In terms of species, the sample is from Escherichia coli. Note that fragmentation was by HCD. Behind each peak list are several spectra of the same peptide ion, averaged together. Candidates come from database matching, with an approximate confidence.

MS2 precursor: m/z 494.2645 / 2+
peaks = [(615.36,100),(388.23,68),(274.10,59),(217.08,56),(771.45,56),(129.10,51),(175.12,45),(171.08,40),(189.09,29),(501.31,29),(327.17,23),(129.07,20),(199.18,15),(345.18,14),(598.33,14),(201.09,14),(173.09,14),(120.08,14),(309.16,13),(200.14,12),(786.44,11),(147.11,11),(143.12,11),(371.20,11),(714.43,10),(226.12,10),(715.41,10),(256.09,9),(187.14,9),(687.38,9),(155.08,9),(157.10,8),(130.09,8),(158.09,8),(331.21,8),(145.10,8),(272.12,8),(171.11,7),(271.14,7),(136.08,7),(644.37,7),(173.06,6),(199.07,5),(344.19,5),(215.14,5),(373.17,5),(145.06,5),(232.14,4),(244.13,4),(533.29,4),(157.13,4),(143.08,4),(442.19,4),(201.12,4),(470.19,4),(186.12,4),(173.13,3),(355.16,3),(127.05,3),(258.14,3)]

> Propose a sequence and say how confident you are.
TDGVNLGGVR 0.99

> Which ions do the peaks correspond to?
m/z 615.36: y6
m/z 388.23: y4
m/z 274.10: b3
m/z 217.08: b2
m/z 771.45: y8
m/z 129.10: internal GV-28
m/z 175.12: y1
m/z 189.09: a2
m/z 501.31: y5
m/z 345.18: a4
m/z 598.33: y6-17
m/z 143.12: internal LG-28
m/z 371.20: y4-17
m/z 714.43: y7
m/z 256.09: b3-18
m/z 157.10: internal GV
m/z 158.09: y1-17
m/z 331.21: y3
m/z 272.12: internal DGV
m/z 171.11: internal LG
m/z 271.14: internal GVN
m/z 173.06: internal DG
m/z 199.07: b2-18
m/z 373.17: b4
m/z 145.06: internal DG-28
m/z 470.19: b5-17
m/z 355.16: b4-18